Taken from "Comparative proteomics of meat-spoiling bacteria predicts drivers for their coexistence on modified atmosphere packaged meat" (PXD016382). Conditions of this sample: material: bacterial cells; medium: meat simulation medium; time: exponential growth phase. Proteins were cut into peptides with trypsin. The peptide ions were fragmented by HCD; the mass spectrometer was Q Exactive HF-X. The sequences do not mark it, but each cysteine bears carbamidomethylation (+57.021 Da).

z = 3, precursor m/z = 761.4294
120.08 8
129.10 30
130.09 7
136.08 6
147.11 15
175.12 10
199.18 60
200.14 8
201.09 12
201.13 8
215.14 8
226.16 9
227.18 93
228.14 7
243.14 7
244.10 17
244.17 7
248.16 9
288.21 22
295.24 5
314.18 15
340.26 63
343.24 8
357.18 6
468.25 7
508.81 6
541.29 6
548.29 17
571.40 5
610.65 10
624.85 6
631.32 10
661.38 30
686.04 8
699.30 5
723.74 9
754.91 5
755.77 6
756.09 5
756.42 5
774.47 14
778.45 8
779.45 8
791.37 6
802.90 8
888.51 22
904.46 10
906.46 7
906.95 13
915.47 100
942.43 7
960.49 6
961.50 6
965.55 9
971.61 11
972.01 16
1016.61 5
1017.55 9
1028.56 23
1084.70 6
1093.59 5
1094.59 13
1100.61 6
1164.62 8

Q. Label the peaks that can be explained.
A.
175.12 y1
288.21 y2
548.29 y4
661.38 y5
774.47 y6
888.51 y7
1016.61 y8
508.81 y8 2+
802.90 y13 2+
915.47 y15 2+
972.01 y16 2+
1028.56 y17 2+
686.04 y17 3+
723.74 y18 3+
227.18 b2
340.26 b3
754.91 b13 2+
906.46 y15-H2O 2+
906.95 y15-NH3 2+
199.18 a2
200.14 int. NI-CO
215.14 int. EI-CO
226.16 int. PK
228.14 int. NI
243.14 int. EI
244.10 int. EN

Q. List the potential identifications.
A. ILLLPKDENDDKNIIMEIR
Chance of being right: 99%